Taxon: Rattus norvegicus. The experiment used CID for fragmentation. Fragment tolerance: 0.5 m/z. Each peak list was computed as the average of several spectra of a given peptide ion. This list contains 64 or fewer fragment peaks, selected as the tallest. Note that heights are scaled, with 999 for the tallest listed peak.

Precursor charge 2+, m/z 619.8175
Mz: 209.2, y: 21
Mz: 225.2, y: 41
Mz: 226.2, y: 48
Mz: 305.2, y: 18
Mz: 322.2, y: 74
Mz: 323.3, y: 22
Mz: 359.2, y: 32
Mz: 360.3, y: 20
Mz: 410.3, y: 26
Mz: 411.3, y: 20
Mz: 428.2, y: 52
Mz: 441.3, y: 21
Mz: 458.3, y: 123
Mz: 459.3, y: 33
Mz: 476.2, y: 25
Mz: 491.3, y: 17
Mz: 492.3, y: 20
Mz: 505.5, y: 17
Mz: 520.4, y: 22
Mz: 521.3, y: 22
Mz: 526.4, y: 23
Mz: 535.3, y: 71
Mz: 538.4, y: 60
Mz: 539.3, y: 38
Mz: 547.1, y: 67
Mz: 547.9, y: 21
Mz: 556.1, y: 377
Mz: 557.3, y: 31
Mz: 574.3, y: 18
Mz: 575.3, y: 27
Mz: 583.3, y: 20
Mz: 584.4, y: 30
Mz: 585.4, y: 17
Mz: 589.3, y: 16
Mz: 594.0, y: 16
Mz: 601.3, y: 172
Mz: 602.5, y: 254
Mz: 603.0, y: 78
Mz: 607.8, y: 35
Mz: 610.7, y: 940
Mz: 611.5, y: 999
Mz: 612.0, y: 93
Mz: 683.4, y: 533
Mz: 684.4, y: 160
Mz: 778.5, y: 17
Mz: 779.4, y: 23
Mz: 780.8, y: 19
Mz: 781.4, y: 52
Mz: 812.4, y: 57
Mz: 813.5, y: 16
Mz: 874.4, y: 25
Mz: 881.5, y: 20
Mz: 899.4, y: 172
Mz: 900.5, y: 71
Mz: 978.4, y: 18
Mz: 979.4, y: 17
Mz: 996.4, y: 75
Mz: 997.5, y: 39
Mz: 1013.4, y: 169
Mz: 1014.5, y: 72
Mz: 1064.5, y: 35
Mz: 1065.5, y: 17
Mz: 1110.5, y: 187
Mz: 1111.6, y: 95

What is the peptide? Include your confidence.
KPNSEPQPWR [99%]

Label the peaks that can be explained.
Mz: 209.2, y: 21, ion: b2-NH3
Mz: 225.2, y: 41, ion: ?
Mz: 226.2, y: 48, ion: b2
Mz: 305.2, y: 18, ion: ?
Mz: 322.2, y: 74, ion: b3-H2O
Mz: 323.3, y: 22, ion: ?
Mz: 359.2, y: 32, ion: ?
Mz: 360.3, y: 20, ion: ?
Mz: 410.3, y: 26, ion: b4-NH3
Mz: 411.3, y: 20, ion: ?
Mz: 428.2, y: 52, ion: ?
Mz: 441.3, y: 21, ion: ?
Mz: 458.3, y: 123, ion: y3
Mz: 459.3, y: 33, ion: y3 M+1
Mz: 476.2, y: 25, ion: ?
Mz: 491.3, y: 17, ion: ?
Mz: 492.3, y: 20, ion: ?
Mz: 505.5, y: 17, ion: ?
Mz: 520.4, y: 22, ion: ?
Mz: 521.3, y: 22, ion: ?
Mz: 526.4, y: 23, ion: ?
Mz: 535.3, y: 71, ion: ?
Mz: 538.4, y: 60, ion: b5-H2O
Mz: 539.3, y: 38, ion: ?
Mz: 547.1, y: 67, ion: ?
Mz: 547.9, y: 21, ion: ?
Mz: 556.1, y: 377, ion: y9^2+ or b5
Mz: 557.3, y: 31, ion: ?
Mz: 574.3, y: 18, ion: ?
Mz: 575.3, y: 27, ion: ?
Mz: 583.3, y: 20, ion: ?
Mz: 584.4, y: 30, ion: ?
Mz: 585.4, y: 17, ion: ?
Mz: 589.3, y: 16, ion: ?
Mz: 594.0, y: 16, ion: ?
Mz: 601.3, y: 172, ion: ?
Mz: 602.5, y: 254, ion: ?
Mz: 603.0, y: 78, ion: ?
Mz: 607.8, y: 35, ion: ?
Mz: 610.7, y: 940, ion: prec-H2O^2+
Mz: 611.5, y: 999, ion: ?
Mz: 612.0, y: 93, ion: ?
Mz: 683.4, y: 533, ion: y5
Mz: 684.4, y: 160, ion: y5 M+1
Mz: 778.5, y: 17, ion: ?
Mz: 779.4, y: 23, ion: ?
Mz: 780.8, y: 19, ion: ?
Mz: 781.4, y: 52, ion: b7
Mz: 812.4, y: 57, ion: y6
Mz: 813.5, y: 16, ion: y6 M+1
Mz: 874.4, y: 25, ion: ?
Mz: 881.5, y: 20, ion: y7-H2O
Mz: 899.4, y: 172, ion: y7
Mz: 900.5, y: 71, ion: y7 M+1
Mz: 978.4, y: 18, ion: ?
Mz: 979.4, y: 17, ion: ?
Mz: 996.4, y: 75, ion: y8-NH3
Mz: 997.5, y: 39, ion: y8-NH3 M+1
Mz: 1013.4, y: 169, ion: y8
Mz: 1014.5, y: 72, ion: y8 M+1
Mz: 1064.5, y: 35, ion: b9
Mz: 1065.5, y: 17, ion: b9 M+1
Mz: 1110.5, y: 187, ion: y9
Mz: 1111.6, y: 95, ion: y9 M+1

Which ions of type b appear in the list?
b2, b7 and b9.

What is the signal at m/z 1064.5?
You are looking at b9 at m/z 1064.5, which corresponds to the first 9 residues (KPNSEPQPW), charge 1+.